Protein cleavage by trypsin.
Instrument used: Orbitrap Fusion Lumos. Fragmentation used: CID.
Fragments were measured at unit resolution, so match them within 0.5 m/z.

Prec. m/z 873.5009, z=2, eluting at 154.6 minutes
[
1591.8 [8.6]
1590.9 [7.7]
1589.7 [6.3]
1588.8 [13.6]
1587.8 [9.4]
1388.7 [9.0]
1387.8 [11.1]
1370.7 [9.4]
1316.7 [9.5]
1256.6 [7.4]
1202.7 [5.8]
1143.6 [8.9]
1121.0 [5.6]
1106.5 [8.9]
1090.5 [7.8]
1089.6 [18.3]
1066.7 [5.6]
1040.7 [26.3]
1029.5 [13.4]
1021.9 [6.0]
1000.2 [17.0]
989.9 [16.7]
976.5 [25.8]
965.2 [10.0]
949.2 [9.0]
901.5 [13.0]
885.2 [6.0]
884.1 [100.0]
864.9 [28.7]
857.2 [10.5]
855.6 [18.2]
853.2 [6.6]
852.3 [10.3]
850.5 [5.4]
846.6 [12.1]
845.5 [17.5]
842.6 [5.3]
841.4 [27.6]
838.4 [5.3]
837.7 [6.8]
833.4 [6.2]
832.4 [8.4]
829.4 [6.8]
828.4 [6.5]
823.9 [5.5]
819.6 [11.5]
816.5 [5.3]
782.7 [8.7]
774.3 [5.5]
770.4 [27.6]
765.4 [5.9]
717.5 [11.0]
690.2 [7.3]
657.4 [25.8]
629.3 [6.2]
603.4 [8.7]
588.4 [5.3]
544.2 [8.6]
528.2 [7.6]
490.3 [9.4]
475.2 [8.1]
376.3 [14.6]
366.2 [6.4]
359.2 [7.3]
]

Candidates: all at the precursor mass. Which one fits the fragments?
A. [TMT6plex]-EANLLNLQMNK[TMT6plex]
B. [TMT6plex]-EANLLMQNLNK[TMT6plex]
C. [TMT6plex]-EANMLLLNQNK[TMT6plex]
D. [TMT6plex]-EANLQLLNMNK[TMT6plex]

Answer: B ([TMT6plex]-EANLLMQNLNK[TMT6plex]). b and y ions matched: 14 for A, 19 for B, 11 for C and 11 for D.

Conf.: very strong, 99%
Ion assignments: y1 376.3 | y2 490.3 | y3 603.4 | y4 717.5 | y5 845.5 | y6 976.5 | y7 1089.6 | y8 1202.7 | y9 1316.7 | y10 1387.8 | b3 544.2 | b4 657.4 | b5 770.4 | b6 901.5 | b7 1029.5 | b8 1143.6 | b9 1256.6 | b10 1370.7 | y5-NH3 828.4 | a4 629.3 | y5 M+1 846.6 | y7 M+1 1090.5 | y10 M+1 1388.7